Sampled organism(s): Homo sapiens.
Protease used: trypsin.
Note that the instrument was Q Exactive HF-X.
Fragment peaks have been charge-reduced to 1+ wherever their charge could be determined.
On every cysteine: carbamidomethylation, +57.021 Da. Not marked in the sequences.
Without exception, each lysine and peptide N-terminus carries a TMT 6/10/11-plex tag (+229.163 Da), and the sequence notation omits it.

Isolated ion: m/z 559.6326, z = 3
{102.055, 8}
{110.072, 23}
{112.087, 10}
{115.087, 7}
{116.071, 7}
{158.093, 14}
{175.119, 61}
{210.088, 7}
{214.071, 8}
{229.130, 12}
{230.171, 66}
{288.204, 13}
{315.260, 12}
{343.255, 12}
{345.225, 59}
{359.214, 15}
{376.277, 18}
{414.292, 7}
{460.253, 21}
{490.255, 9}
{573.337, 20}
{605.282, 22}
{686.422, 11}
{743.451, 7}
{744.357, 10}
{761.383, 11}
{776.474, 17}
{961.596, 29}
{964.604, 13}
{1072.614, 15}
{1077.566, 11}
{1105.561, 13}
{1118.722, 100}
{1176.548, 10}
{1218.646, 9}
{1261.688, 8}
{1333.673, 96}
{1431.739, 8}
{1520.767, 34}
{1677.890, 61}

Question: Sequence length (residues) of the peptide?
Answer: It contains 12 residues.

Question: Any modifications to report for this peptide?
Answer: No modifications to list.

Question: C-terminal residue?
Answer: Arginine, written R.

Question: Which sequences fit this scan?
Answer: EMDRETLIDVAR, 0.99

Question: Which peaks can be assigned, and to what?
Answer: intact tag (230.171), y1 (175.119), y3 (345.225), b3 (605.282), y4 (460.253), y5 (573.337), y9 (1072.614), b1 (359.214), y1-NH3 (158.093), y2-NH3 (229.130), b4 (761.383), y6 (686.422), b4-NH3 (744.357), imm(R-NH3) (112.087), b2 (490.255), b10 (1431.739), imm(E) (102.055)

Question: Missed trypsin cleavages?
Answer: 1 (after R4).